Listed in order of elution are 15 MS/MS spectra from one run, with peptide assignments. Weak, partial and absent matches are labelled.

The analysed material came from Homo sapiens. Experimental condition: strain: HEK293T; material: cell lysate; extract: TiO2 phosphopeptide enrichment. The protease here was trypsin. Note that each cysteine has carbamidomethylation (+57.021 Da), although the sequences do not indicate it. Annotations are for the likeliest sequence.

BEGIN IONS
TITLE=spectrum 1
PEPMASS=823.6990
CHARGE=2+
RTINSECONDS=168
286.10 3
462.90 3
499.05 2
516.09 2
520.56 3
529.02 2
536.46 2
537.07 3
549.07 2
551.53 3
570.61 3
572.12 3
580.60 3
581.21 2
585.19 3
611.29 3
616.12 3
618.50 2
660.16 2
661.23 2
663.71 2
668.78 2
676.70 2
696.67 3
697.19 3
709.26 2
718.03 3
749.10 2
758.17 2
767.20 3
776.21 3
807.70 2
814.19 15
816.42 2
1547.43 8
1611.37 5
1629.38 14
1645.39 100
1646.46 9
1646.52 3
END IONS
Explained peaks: -
Assignment: unidentified
Measured neutral mass: 1645.383 Da

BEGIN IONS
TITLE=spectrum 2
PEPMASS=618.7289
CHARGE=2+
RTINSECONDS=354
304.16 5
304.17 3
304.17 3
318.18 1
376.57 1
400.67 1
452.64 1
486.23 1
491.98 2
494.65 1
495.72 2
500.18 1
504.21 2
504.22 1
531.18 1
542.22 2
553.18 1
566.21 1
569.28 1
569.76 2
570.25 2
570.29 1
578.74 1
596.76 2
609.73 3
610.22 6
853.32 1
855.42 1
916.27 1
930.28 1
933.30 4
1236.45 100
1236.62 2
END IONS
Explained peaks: -
Assignment: none found
Measured neutral mass: 1235.443 Da

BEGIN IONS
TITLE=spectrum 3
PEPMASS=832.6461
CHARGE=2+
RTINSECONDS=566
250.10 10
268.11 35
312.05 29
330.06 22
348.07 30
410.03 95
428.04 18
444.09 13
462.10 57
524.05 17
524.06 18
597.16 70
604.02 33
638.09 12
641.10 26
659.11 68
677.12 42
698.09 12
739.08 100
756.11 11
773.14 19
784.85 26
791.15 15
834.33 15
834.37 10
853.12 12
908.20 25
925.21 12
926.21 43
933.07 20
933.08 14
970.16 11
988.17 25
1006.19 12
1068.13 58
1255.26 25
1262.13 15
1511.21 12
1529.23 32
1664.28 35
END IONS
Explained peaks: -
Assignment: unidentified
Measured neutral mass: 1663.278 Da

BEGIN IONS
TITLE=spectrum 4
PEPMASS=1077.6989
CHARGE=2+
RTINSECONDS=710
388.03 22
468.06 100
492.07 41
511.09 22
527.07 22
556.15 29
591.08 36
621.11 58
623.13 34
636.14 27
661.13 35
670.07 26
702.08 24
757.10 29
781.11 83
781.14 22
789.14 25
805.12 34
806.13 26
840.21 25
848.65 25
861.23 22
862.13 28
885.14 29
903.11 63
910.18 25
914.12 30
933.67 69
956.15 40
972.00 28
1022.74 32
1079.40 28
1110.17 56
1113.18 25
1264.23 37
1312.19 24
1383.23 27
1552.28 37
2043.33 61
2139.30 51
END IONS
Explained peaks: -
Assignment: unassigned
Measured neutral mass: 2153.383 Da

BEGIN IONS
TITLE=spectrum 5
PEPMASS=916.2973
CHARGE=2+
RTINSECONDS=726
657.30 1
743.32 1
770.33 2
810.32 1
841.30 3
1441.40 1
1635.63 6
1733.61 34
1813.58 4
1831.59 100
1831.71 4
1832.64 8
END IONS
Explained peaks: -
Assignment: no confident match
Measured neutral mass: 1830.580 Da

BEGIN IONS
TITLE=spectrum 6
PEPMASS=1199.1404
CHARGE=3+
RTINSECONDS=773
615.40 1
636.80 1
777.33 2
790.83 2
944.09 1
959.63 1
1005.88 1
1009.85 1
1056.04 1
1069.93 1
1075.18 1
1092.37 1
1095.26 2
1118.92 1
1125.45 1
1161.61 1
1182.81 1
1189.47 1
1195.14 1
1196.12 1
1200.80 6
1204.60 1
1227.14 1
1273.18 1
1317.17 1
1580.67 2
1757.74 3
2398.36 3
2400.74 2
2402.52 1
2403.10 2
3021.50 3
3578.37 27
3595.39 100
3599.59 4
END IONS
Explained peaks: -
Assignment: unidentified
Measured neutral mass: 3594.399 Da

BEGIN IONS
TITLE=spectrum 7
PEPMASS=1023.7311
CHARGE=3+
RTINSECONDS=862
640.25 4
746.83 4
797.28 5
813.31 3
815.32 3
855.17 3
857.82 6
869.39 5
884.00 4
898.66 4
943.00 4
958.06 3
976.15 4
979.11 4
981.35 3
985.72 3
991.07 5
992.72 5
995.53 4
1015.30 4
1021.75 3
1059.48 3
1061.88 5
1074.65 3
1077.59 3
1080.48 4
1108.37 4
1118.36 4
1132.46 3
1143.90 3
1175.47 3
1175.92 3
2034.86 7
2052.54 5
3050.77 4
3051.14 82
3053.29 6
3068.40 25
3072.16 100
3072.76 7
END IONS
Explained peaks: -
Assignment: unassigned
Measured neutral mass: 3068.171 Da

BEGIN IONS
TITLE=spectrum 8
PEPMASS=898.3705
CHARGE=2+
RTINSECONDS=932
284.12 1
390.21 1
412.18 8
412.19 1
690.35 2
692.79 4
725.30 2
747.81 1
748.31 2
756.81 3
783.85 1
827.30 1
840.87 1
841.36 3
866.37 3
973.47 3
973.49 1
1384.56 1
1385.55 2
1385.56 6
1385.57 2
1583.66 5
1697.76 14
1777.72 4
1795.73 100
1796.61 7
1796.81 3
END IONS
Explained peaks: -
Assignment: unidentified
Measured neutral mass: 1794.726 Da

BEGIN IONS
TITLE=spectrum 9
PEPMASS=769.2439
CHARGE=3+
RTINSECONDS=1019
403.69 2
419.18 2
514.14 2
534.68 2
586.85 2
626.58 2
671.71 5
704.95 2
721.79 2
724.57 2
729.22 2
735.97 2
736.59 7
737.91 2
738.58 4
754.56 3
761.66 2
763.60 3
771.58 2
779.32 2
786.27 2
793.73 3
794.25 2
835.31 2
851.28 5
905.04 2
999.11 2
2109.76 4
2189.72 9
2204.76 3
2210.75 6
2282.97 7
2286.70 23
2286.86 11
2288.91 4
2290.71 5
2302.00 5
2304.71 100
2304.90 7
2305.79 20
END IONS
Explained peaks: -
Assignment: no reliable match
Measured neutral mass: 2304.710 Da

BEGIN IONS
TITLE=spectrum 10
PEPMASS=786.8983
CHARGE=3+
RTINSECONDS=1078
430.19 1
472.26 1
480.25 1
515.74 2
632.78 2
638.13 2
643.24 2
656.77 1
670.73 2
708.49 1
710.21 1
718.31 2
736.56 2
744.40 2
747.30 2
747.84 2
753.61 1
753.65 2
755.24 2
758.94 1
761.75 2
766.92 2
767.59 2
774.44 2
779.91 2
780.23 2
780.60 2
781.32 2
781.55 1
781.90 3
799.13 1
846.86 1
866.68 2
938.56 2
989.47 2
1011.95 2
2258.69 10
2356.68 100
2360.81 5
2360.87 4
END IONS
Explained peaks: -
Assignment: unidentified
Measured neutral mass: 2357.673 Da

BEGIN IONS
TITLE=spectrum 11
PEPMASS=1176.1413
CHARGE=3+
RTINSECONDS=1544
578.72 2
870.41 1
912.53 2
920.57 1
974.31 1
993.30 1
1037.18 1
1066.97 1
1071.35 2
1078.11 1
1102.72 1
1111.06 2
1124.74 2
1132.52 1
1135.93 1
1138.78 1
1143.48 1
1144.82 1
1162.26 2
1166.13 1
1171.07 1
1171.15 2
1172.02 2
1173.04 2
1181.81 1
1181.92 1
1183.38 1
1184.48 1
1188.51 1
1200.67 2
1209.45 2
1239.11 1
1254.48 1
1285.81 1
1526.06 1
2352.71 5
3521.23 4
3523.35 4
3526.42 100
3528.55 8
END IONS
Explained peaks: -
Assignment: no reliable match
Measured neutral mass: 3525.402 Da

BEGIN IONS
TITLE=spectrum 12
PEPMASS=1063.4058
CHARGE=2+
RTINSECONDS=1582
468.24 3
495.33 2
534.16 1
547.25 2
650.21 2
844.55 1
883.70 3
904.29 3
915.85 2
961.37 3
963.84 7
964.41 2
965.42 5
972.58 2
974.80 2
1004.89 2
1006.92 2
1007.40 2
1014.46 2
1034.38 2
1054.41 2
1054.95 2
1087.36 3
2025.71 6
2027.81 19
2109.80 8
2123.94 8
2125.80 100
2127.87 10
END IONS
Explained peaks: b5 495.33, y4 547.25, y15++ 963.84, parent-H2O++ 1054.41, y8 1087.36, parent 2125.80
Assignment: AKPVVS(ph)DFDS(ph)DEEQDER, high
Precursor error: +2.1 ppm
Share of listed intensity explained: 56%
Measured neutral mass: 2124.797 Da
Residues the ladder does not order: A1-K2, P3-V5, S6-D9, S10-E13, Q14-R17

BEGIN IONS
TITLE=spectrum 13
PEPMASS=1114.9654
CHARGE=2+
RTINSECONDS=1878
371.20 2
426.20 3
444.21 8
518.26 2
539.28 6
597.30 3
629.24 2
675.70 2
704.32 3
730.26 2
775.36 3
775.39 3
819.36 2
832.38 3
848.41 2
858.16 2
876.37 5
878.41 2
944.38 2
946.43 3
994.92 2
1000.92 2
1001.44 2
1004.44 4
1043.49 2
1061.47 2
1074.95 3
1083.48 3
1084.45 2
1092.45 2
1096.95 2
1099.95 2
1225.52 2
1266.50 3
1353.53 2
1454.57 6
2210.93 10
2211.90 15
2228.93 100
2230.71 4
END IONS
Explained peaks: -
Assignment: unknown
Measured neutral mass: 2227.916 Da

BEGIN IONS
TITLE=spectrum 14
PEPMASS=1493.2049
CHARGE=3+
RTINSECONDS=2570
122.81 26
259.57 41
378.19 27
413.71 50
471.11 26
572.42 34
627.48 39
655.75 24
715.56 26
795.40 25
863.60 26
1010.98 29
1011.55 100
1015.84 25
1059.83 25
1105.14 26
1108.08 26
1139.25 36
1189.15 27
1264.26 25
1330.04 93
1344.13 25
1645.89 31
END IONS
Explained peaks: -
Assignment: unknown
Measured neutral mass: 4476.593 Da

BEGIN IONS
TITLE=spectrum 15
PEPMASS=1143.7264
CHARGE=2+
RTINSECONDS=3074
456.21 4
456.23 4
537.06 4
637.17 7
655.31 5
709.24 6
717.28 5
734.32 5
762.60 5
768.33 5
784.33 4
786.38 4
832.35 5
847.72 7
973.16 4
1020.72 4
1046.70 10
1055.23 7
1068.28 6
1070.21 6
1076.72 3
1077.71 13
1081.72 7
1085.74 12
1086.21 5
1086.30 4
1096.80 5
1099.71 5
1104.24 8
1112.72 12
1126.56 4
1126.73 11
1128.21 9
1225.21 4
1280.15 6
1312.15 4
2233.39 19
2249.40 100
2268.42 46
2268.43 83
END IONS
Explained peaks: b9 1046.70, y20-H2O++ 1086.21
Assignment: PARRLLLLLTLLLPGLGVSDR, low
Measured neutral mass: 2285.438 Da